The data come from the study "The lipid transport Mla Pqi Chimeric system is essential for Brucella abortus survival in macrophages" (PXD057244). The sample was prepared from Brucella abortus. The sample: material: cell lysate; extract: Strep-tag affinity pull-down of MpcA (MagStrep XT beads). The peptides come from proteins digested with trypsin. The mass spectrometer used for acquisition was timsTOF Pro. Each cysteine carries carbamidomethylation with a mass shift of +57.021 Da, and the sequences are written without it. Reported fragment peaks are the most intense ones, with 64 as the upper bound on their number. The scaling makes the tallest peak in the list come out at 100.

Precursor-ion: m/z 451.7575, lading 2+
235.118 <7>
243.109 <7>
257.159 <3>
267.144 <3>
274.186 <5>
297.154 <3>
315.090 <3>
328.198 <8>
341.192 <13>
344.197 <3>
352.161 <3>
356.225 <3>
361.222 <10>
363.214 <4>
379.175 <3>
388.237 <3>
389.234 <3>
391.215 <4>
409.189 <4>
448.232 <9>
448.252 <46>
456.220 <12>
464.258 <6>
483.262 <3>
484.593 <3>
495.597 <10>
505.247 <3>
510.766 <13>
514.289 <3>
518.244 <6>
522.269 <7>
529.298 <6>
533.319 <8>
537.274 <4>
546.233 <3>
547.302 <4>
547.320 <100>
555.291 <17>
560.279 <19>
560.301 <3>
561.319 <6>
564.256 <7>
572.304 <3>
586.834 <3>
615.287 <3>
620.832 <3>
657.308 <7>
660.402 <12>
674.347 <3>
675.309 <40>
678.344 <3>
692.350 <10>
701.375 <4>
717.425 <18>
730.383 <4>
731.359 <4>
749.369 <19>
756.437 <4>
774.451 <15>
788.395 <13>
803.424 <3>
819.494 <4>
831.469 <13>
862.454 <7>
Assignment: AGGGIVSSVR
Assignment confidence: 0.99
Chemical formula: C37H67N13O13
Mass error: +2.6 ppm
Cleavages seen: 8 of 9
Protein match: Imidazolonepropionase (hutI, Q579E7)
Protein positions: 101-110
Order not shown by the fragments: V9-R10
Identified fragments: 243.109 [b4], 257.159 [y2-NH3], 274.186 [y2], 344.197 [y3-NH3], 361.222 [y3], 448.252 [y4], 547.320 [y5], 660.402 [y6], 717.425 [y7], 756.437 [y8-H2O], 774.451 [y8], 831.469 [y9]